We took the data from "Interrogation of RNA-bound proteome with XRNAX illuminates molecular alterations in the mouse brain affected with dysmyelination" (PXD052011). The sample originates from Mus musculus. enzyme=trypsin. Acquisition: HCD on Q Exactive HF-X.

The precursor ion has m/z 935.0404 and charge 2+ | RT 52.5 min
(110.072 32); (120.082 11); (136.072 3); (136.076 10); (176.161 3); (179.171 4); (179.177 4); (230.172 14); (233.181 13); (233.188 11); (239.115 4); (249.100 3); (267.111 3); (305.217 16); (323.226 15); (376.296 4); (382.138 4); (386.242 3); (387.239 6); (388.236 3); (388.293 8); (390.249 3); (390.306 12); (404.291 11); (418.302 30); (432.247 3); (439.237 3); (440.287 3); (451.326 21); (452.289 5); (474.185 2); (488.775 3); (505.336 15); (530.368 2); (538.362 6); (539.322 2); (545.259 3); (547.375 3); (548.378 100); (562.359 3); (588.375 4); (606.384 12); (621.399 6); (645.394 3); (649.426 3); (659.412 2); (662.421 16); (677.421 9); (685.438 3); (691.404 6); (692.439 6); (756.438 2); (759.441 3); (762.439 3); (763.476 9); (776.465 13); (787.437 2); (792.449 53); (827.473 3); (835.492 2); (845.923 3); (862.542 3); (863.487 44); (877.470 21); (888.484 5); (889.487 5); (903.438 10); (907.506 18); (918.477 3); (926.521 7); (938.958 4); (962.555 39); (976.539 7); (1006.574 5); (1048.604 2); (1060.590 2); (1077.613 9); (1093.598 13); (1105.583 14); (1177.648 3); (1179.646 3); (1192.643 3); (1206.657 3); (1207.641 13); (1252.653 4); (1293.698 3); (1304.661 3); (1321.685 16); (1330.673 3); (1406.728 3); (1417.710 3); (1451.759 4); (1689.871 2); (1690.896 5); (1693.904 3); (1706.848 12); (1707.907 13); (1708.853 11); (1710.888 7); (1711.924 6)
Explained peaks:
451.326	y1 +K[TMTpro]
548.378	y2 +P
662.421	y3 +N
776.465	y4 +N
907.506	y5 +M
1006.574	y6 +V
1077.613	y7 +A
1192.643	y8 +D
1451.759	y11 +STA
418.302	b1 +[TMTpro]-L
505.336	b2 +S
606.384	b3 +T
677.421	b4 +A
792.449	b5 +D
863.487	b6 +A
962.555	b7 +V
1093.598	b8 +M
1207.641	b9 +N
1321.685	b10 +N
530.368	y2-H2O
645.394	y3-NH3
759.441	y4-NH3
1060.590	y7-NH3
588.375	b3-H2O
659.412	b4-H2O
1304.661	b10-NH3
390.306	a1
649.426	a4
835.492	a6
1179.646	a9
1293.698	a10
926.521	p-NH3^2
305.217	tag ion
Peptide candidates: {"[TMTpro]-LSTADAVMNNPK[TMTpro]": "very strong"}
Modified residues: a TMTpro tag on the N-terminus and a TMTpro tag on K12; Calculated monoisotopic mass: 1868.0323 Da; Error: +18.2 ppm; Share of listed intensity explained: 55%; Bonds covered: 11 of 11; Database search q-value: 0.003; From protein: Hemoglobin subunit beta (HBB, P02070); Location: 47-58